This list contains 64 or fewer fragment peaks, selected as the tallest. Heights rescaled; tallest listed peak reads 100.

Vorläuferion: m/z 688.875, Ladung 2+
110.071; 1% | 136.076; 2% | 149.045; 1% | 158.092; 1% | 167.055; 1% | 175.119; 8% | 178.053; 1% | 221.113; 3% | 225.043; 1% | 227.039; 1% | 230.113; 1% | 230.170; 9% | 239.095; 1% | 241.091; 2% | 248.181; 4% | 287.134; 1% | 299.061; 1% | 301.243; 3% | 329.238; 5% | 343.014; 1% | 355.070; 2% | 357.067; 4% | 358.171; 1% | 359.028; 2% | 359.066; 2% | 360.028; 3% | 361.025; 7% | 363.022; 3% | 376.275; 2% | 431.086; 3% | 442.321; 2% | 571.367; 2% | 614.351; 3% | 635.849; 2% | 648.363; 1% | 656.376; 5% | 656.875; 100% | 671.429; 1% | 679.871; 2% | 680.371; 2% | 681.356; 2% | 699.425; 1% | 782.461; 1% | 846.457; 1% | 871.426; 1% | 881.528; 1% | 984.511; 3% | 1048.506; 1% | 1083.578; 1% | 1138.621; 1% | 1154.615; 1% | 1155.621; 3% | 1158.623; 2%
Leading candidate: (tmt)-VLEQM(ox)VQER - 90%
Modified residues: a TMT 6/10/11-plex tag on the N-terminus and oxidation on M5; Chemical formula: C55[13C]4H102N15[15N]O19S; Theoretical neutral mass: 1375.7332 Da; Matched intensity: 68%; Bond coverage: 6 of 8; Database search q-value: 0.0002; Protein: histidine kinase (DQK91_14385, A0A6P1ZDN6); Residues: 131-139; Taxon: Oceanidesulfovibrio marinus; Residues whose order the peaks leave open: V6-E8
Ions assigned: 175.119 [y1], 1048.506 [y8], 329.238 [b1], 442.321 [b2], 571.367 [b3], 699.425 [b4], 846.457 [b5], 158.092 [y1-17], 287.134 [y2-17], 871.426 [y7-64], 984.511 [y8-64], 782.461 [b5-64], 881.528 [b6-64], 1138.621 [b8-64], 301.243 [a1], 671.429 [a4], 656.875 [prec-64^2+], 679.871 [prec-18^2+], 230.170 [intact tag], 680.371 [prec-18^2+ isotope]

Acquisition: Source species: Oceanidesulfovibrio marinus. Sample conditions: run type: fraction series; strain: CS1; material: cells. enzyme=trypsin. Precursors were fragmented using HCD; instrument: Q Exactive Plus.